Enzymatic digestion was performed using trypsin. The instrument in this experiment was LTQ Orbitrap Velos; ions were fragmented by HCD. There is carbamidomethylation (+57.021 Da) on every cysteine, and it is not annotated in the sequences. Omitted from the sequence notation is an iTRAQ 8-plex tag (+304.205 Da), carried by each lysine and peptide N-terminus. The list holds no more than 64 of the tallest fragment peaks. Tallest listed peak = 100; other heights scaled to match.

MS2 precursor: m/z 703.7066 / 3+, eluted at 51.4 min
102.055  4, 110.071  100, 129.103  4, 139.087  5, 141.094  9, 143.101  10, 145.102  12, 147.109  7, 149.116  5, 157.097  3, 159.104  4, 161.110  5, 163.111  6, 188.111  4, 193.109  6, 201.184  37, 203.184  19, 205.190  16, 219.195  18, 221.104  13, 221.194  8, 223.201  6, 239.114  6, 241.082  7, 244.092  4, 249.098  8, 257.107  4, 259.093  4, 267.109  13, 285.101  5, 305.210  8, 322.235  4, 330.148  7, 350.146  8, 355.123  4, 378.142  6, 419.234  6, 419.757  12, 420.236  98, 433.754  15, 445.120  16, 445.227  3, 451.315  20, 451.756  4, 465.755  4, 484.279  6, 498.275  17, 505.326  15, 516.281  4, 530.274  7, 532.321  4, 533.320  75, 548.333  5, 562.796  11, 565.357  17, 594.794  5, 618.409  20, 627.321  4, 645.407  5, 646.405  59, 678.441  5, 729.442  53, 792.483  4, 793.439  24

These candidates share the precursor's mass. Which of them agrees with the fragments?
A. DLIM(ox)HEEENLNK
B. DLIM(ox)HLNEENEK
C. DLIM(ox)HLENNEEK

The answer is A. In terms of matched b and y ions, the counts are 11 for A, 6 for B and 6 for C.

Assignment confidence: 99%
Labelled peaks:
- Imm-H, 110.071
- b1, 420.236
- b2, 533.320
- b3, 646.405
- b4-64, 729.442
- b4, 793.439
- y1, 451.315
- a3, 618.409
- y2, 565.357
- a2, 505.326
- HE internal, 267.109
- intact tag, 305.210
- HE-18 internal, 249.098
- EE-18 internal, 241.082
- b6(2+), 530.274
- HE-28 internal, 239.114
- M(ox)H internal, 285.101
- y3, 678.441
- y2-17, 548.333
- b7(2+), 594.794
- b5(2+), 465.755
- Imm-E, 102.055
- M(ox)H-28 internal, 257.107
- y4, 792.483
- EE internal, 259.093
- EN internal, 244.092